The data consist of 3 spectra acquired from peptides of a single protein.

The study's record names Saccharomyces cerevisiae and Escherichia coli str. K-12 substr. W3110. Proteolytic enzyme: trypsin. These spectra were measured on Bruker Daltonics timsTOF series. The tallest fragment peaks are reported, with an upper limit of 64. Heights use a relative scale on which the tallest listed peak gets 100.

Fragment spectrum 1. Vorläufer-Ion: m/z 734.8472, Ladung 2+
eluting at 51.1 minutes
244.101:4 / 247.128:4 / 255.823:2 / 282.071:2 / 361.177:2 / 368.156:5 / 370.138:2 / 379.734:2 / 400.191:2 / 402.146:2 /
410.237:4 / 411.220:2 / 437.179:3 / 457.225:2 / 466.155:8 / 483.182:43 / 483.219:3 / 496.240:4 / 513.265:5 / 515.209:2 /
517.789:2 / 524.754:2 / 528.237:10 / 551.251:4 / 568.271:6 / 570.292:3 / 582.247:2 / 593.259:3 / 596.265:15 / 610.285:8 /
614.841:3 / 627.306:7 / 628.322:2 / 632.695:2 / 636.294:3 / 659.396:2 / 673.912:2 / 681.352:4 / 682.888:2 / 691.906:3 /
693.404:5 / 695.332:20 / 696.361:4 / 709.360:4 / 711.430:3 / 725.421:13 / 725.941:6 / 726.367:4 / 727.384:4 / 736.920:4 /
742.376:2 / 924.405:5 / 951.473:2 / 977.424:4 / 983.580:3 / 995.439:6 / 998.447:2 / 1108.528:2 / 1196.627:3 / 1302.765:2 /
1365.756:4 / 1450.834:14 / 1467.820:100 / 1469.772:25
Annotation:
247.128 → y2
368.156 → b3
483.182 → b4
596.265 → b5
695.332 → b6
924.405 → b8
995.439 → b9
1108.528 → b10
457.225 → y4-NH3
466.155 → b4-NH3
977.424 → b9-H2O
568.271 → a5
Leading candidate: [Gln->pyro-Glu]-QQQDLVNDALNVE - high, 99%

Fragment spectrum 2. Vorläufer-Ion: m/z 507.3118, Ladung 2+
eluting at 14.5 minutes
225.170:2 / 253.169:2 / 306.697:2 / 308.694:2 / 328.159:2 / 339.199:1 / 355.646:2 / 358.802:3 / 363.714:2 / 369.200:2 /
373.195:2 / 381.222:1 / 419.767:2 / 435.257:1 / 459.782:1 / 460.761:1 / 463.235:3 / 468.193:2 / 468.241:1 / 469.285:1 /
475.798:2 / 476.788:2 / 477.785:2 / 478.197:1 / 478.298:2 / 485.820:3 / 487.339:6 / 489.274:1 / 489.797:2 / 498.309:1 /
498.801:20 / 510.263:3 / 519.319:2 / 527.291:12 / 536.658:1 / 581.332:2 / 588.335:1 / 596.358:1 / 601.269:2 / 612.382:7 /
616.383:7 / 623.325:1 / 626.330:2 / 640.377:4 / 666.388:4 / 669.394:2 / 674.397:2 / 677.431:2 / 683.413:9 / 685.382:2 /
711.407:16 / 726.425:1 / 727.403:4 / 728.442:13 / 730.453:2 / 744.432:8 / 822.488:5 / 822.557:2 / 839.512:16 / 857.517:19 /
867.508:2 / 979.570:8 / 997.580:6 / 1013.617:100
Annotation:
487.339 → y4
616.383 → y5
308.694 → y5^2
744.432 → y6
857.517 → y7
527.291 → b4
640.377 → b5
711.407 → b6
839.512 → b7
726.425 → y6-H2O
727.403 → y6-NH3
363.714 → y6-H2O^2
253.169 → b2-NH3
381.222 → b3-NH3
510.263 → b4-NH3
822.488 → b7-NH3
612.382 → a5
498.309 → p-H2O^2
498.801 → p-NH3^2
1013.617 → p
Leading candidate: RLQELAKR - high, 99%

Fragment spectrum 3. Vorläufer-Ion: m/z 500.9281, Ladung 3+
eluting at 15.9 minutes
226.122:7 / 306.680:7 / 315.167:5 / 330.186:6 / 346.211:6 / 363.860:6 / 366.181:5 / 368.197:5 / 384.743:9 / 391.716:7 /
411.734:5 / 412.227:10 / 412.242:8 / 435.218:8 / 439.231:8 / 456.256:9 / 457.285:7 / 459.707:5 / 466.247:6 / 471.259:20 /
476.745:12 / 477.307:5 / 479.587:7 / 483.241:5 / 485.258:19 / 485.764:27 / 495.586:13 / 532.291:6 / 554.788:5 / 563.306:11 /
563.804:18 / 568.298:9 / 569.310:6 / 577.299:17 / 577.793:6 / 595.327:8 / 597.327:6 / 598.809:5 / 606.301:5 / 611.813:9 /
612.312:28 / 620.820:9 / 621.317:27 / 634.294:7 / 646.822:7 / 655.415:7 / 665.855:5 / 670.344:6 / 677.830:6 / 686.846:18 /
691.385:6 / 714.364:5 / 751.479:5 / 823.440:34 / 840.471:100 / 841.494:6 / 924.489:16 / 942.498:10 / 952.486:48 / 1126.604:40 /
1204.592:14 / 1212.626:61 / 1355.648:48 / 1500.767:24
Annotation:
435.218 → y4
456.256 → b4
306.680 → b5^2
840.471 → b7
485.258 → b8^2
577.299 → b10^2
620.820 → b11^2
677.830 → b12^2
439.231 → b4-NH3
595.327 → b5-NH3
823.440 → b7-NH3
411.734 → b7-H2O^2
412.227 → b7-NH3^2
952.486 → b8-NH3
476.745 → b8-NH3^2
568.298 → b10-H2O^2
611.813 → b11-H2O^2
612.312 → b11-NH3^2
1500.767 → p
Leading candidate: ARLDRLDEPSSNK - high, 99%

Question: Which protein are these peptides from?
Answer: 2-oxoglutarate dehydrogenase E1 component (sucA, P0AFG5, Escherichia coli).

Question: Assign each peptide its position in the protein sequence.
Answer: ARLDRLDEPSSNK (336-348), RLQELAKR (553-560), QQQDLVNDALNVE (921-933).

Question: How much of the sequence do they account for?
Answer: They cover 34 of 933 residues (4%).